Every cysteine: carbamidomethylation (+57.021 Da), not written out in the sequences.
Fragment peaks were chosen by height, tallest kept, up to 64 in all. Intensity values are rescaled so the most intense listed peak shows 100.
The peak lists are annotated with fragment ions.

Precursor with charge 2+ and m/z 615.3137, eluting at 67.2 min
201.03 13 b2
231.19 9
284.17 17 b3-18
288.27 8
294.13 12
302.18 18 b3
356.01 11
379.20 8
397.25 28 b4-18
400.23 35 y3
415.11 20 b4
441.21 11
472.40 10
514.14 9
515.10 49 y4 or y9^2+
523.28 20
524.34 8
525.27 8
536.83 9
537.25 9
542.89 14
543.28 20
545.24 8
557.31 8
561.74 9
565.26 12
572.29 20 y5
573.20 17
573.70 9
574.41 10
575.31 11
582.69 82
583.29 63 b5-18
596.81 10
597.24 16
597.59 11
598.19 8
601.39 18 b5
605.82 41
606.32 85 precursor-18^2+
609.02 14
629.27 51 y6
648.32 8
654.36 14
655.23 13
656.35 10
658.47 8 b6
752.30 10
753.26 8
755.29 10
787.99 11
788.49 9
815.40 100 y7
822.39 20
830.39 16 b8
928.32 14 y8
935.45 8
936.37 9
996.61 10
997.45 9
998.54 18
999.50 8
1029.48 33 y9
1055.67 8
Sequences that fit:
  TVTIWGGDPQR (0.99)
Modified residues: none | Monoisotopic mass: 1228.6200 Da | Error: -5.8 ppm | Bond coverage: 6 of 10 | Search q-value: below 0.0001 | From protein: K Homology domain-containing protein (AB1Y20_010444, A0AB34IRI1) | Position in protein: 395-405 | Protein's organism: Prymnesium parvum | Order not fixed by the main ion series: T1-V2, G7-D8, P9-R11

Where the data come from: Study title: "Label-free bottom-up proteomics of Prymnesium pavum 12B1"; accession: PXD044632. The sample was taken from Prymnesium parvum. The sample: strain: 12B1; material: lyophilized cell pellet; extract: tryptic peptides (urea/SDS lysate). enzyme=trypsin. The spectra come from Orbitrap Fusion, and fragmentation was by CID. Fragment tolerance: 0.5 m/z.